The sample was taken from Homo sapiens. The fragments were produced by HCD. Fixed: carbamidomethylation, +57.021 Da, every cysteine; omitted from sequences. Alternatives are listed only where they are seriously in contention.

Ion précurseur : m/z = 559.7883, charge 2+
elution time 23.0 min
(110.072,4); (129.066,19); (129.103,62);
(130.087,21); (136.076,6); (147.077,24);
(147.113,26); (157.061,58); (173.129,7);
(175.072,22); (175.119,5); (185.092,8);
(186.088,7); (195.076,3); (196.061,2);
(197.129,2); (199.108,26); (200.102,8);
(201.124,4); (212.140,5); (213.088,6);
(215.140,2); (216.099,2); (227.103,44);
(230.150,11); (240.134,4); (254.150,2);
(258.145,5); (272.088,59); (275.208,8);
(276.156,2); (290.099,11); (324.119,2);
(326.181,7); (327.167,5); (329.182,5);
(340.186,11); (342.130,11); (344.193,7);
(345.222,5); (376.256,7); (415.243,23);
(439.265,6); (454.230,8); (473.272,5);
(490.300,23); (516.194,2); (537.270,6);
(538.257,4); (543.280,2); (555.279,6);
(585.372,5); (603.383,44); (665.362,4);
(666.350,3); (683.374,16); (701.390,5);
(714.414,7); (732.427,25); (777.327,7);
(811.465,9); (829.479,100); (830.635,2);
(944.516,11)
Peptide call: SSDPEINTKK
Estimated confidence: firm
Competing matches: none
Monoisotopic mass: 1117.5615 Da; Bond coverage: 8 of 9
Matched peaks: y7 = 829.48, y1-H2O = 129.10, b3-H2O = 272.09, b2-H2O = 157.06, y5 = 603.38, PE internal = 227.10, PE-CO internal = 199.11, y1 = 147.11, y6 = 732.43, a2 = 147.08, y7++ = 415.24, y4 = 490.30, b2 = 175.07, y1-NH3 = 130.09, PEINTK internal = 683.37, PEI internal = 340.19, b3 = 290.10, DPE internal = 342.13, TK internal = 230.15, y7-H2O = 811.47, PEIN internal = 454.23, DP-CO internal = 185.09, y2 = 275.21, NTK internal = 344.19, y3 = 376.26, NTK-H2O internal = 326.18, y6-H2O = 714.41, DP internal = 213.09, PEINT internal = 555.28, TK-H2O internal = 212.14, y4-NH3 = 473.27, INT internal = 329.18, y5-H2O = 585.37, NT internal = 216.10, b5 = 516.19, DPE-H2O internal = 324.12